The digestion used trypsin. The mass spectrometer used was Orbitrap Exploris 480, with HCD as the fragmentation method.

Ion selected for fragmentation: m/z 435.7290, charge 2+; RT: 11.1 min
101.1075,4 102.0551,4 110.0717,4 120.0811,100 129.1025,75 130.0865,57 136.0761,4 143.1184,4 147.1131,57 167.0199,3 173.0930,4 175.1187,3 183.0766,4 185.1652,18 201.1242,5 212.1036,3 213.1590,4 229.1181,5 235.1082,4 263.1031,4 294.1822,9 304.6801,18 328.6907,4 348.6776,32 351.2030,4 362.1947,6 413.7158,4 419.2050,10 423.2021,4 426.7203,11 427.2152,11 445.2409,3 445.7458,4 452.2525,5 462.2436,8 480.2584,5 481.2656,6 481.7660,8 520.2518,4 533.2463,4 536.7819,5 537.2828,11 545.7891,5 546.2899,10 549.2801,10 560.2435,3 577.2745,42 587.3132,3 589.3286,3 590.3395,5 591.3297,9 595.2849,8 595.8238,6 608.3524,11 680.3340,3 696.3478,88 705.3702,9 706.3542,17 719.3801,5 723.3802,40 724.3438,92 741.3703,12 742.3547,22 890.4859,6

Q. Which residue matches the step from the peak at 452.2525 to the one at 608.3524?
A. It works out to 156.0999, which fits arginine (R) (residue mass 156.1011).

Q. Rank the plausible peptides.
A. FDRTGFK, almost certain

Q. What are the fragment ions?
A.
- 101.1075: imm(K)
- 120.0811: imm(F)
- 129.1025: y1-H2O
- 130.0865: y1-NH3
- 147.1131: y1
- 235.1082: a2
- 263.1031: b2
- 294.1822: y2
- 304.6801: y5++
- 351.2030: y3
- 362.1947: y6++
- 419.2050: b3
- 426.7203: precursor-H2O++
- 427.2152: precursor-NH3++
- 452.2525: y4
- 462.2436: RTGF internal
- 520.2518: b4
- 549.2801: a5
- 560.2435: b5-NH3
- 577.2745: b5
- 590.3395: y5-H2O
- 591.3297: y5-NH3
- 608.3524: y5
- 696.3478: a6
- 705.3702: y6-H2O
- 706.3542: y6-NH3
- 723.3802: y6
- 724.3438: b6

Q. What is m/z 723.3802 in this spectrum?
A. That peak, m/z 723.3802, is y6: the last 6 residues (DRTGFK), charge 1+.

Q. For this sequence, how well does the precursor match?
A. The calculated m/z is 435.7271, so the error is +4.5 ppm.

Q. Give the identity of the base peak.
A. Identity of m/z 120.0811: imm(F) - the immonium ion of phenylalanine.

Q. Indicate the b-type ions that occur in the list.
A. b2, b3, b4, b5 and b6.